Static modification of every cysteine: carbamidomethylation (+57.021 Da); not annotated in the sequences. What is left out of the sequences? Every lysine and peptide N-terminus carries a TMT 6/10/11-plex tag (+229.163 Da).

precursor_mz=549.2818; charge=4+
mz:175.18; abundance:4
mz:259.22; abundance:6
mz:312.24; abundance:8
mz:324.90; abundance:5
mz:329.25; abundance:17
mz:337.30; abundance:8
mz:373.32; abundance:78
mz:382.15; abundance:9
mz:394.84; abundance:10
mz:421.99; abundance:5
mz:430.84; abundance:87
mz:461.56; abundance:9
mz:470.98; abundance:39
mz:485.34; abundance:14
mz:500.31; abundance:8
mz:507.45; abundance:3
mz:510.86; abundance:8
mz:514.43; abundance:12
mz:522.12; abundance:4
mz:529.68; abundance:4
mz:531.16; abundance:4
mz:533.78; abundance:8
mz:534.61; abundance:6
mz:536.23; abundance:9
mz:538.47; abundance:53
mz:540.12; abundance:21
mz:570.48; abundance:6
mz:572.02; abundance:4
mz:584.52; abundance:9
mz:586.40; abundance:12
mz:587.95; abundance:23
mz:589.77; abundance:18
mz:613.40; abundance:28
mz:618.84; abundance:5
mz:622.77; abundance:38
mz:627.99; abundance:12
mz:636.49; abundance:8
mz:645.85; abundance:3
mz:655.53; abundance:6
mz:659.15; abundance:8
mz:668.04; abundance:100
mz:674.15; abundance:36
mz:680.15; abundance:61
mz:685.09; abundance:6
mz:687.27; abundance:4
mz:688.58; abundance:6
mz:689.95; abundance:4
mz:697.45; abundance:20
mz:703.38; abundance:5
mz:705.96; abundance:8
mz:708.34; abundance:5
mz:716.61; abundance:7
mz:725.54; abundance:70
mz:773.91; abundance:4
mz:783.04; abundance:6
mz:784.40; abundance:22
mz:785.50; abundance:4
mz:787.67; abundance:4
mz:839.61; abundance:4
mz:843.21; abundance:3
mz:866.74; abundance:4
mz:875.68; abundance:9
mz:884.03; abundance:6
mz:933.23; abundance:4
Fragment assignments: y1 +R at 175.18 | y3 +PG at 329.25 | y5 +GV at 485.34 | y6 +T at 586.40 | y8 +PT at 784.40 | y9^2+ +R at 470.98 | y10^2+ +S at 514.43 | y11^2+ +F at 587.95 | y12^2+ +C at 668.04 | y13^2+ +D at 725.54 | y14^2+ +D at 783.04 | y15^2+ +I at 839.61 | b4^2+ at 373.32 | b5^2+ +D at 430.84 | b6^2+ +C at 510.86 | b7^2+ +F at 584.52 | b8^2+ +S at 627.99 | b9^2+ +R at 705.96 | b13^2+ at 884.03 | b13^3+ at 589.77 | b14^3+ +V at 622.77 | b16^3+ +PG at 674.15 | y3-NH3 at 312.24 | b2-NH3 at 500.31 | b3-NH3 at 613.40 | y8 M+1 at 785.50
Rank 1: MRIDDCFSRPTTGVPGR, near certain
Mods: only the fixed ones
Chemical formula: C89[13C]4H153N28[15N]O28S2
Monoisotopic mass: 2193.0986 Da
Precursor error: -0.2 ppm
Share of listed intensity explained: 66%
Bonds covered: 13 of 16
Protein's organism: Saccharomyces cerevisiae
Precursor neutral mass: 2193.098 Da
Residues the ladder does not order: M1-R2, P10-T11, P15-G16

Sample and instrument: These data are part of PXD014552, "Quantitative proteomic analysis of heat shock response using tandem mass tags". Species sampled: Saccharomyces cerevisiae. Fragment masses are of low resolution, good to about 0.5 m/z.